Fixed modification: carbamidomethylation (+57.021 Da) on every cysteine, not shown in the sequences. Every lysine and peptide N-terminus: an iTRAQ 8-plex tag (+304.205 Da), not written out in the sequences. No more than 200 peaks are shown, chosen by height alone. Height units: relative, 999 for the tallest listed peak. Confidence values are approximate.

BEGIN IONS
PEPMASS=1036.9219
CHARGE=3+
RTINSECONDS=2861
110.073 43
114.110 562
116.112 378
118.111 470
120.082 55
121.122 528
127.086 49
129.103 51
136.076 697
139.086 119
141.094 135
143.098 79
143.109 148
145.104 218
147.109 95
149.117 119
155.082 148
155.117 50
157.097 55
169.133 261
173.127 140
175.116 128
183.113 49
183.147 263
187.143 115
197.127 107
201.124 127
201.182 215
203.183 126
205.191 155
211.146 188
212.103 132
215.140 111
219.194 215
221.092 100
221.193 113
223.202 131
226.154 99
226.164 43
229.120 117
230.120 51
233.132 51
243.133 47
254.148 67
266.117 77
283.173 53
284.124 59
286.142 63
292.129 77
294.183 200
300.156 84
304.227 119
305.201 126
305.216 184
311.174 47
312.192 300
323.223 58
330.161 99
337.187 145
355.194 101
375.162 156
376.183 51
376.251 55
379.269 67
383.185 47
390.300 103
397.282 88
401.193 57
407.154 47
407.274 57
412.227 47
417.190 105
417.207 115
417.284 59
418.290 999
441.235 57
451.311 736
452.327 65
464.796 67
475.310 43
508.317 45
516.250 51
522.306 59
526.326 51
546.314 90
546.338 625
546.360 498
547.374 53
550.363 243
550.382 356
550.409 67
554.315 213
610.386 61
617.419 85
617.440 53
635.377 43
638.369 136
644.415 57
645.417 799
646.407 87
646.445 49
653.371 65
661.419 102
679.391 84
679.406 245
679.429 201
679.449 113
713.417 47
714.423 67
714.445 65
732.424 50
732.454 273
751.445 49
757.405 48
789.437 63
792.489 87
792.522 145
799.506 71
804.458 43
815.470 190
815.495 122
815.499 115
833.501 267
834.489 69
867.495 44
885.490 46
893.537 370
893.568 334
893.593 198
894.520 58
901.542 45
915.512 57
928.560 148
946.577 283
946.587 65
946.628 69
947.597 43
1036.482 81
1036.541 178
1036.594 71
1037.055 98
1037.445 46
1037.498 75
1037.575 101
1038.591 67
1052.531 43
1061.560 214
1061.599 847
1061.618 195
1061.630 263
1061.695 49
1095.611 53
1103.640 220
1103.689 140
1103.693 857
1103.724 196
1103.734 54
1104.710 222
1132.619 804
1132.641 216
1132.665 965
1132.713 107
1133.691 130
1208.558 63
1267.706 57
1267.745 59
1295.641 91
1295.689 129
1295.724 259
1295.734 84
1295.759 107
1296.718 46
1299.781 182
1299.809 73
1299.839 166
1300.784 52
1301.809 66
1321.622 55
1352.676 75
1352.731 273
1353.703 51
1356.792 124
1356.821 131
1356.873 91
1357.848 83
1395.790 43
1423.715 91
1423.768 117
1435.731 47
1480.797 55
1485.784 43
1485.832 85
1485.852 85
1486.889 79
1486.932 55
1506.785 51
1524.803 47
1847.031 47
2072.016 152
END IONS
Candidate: LQVSTLDAYGATVEGPVPITIEVK - almost certain
PTMs: only the fixed ones; Matched intensity: 39%; Bond coverage: 21 of 23; Taxon: Felis catus; Residues whose order the peaks leave open: P16-V17, P18-I19
Annotated peaks:
- 451.311: y1
- 226.164: y1^2
- 550.382: y2
- 679.429: y3
- 792.522: y4
- 893.568: y5
- 1103.693: y7
- 1299.839: y9
- 1356.821: y10
- 1485.852: y11
- 418.290: b1
- 546.360: b2
- 645.417: b3
- 732.454: b4
- 833.501: b5
- 946.577: b6
- 1061.618: b7
- 1132.641: b8
- 1295.724: b9
- 1352.731: b10
- 1423.768: b11
- 1524.803: b12
- 661.419: y3-H2O
- 834.489: y13-H2O^2
- 714.445: b4-H2O
- 815.495: b5-H2O
- 928.560: b6-H2O
- 1506.785: b12-H2O
- 390.300: a1
- 617.419: a3
- 254.148: internal-GPV
- 284.124: internal-EGP
- 292.129: internal-AYG
- 300.156: internal-LDA
- 312.192: internal-PIT
- 407.154: internal-DAYG
- 554.315: internal-PITIE
- 136.076: imm Y
- 114.110: reporter
- 116.112: reporter
- 118.111: reporter
- 121.122: reporter
- 1296.718: b9 isotope

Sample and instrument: Taxon: Felis catus. The sample: time: 7 days post-infection. Protein cleavage by trypsin. Analysis was carried out on TripleTOF 5600.